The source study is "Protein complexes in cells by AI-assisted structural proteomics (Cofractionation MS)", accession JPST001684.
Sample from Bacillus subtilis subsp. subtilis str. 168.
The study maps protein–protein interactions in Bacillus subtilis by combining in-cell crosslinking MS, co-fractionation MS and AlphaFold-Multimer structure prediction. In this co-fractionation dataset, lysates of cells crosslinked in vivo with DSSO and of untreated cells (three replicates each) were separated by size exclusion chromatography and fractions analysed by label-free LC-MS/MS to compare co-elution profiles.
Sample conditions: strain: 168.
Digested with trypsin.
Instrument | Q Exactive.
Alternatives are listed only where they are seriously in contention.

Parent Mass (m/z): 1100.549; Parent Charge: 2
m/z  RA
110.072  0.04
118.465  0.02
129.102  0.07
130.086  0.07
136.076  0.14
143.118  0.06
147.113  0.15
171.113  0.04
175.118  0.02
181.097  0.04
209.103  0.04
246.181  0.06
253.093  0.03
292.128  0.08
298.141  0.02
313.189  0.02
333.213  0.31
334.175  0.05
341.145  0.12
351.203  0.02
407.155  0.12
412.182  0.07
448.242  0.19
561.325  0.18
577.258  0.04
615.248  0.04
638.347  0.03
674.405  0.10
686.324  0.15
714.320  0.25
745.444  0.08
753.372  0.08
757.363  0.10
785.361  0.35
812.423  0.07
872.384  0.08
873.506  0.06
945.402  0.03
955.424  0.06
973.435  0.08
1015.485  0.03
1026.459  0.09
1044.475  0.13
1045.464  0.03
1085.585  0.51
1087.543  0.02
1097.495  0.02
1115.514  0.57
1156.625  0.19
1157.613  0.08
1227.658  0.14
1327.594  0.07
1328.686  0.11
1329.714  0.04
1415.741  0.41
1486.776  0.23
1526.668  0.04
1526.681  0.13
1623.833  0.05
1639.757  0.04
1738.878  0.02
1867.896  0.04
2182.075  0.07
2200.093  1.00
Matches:
#1 AVYQDHASTAAPDQALLDSVK (confident, 99%)
Molecular formula: C95H150N26O34 | Calculated mass: 2199.0808 Da | Cleavages seen: 18 of 20 | Protein match: Adenine deaminase (adeC, P39761) | Position in protein: 355-375 | Neutral mass: 2199.083 Da
Peak identities:
110.072 → imm(H)
129.102 → y1-H2O
130.086 → y1-NH3
136.076 → imm(Y)
143.118 → a2
147.113 → y1
171.113 → b2
209.103 → internal-HA
246.181 → y2
253.093 → internal-DH
292.128 → internal-YQ
313.189 → internal-QAL
333.213 → y3
334.175 → b3
341.145 → internal-PDQ
407.155 → internal-YQD
412.182 → internal-APDQ
448.242 → y4
561.325 → y5
577.258 → b5
638.347 → internal-PDQALL
674.405 → y6
686.324 → a6
714.320 → b6
745.444 → y7
757.363 → a7
785.361 → b7
812.423 → y16(2+)
872.384 → b8
873.506 → y8
955.424 → b9-H2O
973.435 → b9
1015.485 → y19(2+)
1026.459 → b10-H2O
1044.475 → b10
1085.585 → y10
1097.495 → b11-H2O
1115.514 → b11
1156.625 → y11
1227.658 → y12
1327.594 → b13
1415.741 → y14
1486.776 → y15
1526.681 → b15
1623.833 → y16
1639.757 → b16
1738.878 → y17
1867.896 → b18
2200.093 → parent